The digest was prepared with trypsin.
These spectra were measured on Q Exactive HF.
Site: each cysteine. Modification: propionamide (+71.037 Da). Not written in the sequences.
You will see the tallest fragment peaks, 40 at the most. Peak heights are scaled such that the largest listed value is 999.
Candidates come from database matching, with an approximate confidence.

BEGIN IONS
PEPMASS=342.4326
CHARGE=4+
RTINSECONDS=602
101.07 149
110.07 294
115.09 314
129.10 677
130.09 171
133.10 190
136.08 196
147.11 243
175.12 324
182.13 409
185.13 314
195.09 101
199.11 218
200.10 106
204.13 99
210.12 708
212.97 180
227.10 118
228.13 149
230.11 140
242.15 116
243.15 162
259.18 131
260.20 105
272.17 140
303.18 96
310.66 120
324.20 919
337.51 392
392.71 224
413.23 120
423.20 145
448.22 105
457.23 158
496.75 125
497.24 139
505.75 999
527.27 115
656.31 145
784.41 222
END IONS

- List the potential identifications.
  ISGVPEKENHTR
Confidence: firm, 99%

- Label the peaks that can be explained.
  * 110.07 = immonium H
* 175.12 = y1
* 337.51 = y8^3+
* 392.71 = y6^2+
* 413.23 = y3
* 448.22 = y7-H2O^2+
* 457.23 = y7^2+
* 496.75 = y8-H2O^2+
* 497.24 = y8-NH3^2+
* 505.75 = y8^2+
* 527.27 = y4
* 656.31 = y5
* 784.41 = y6

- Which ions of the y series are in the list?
  y1, y3, y4, y5, y6, y7 and y8.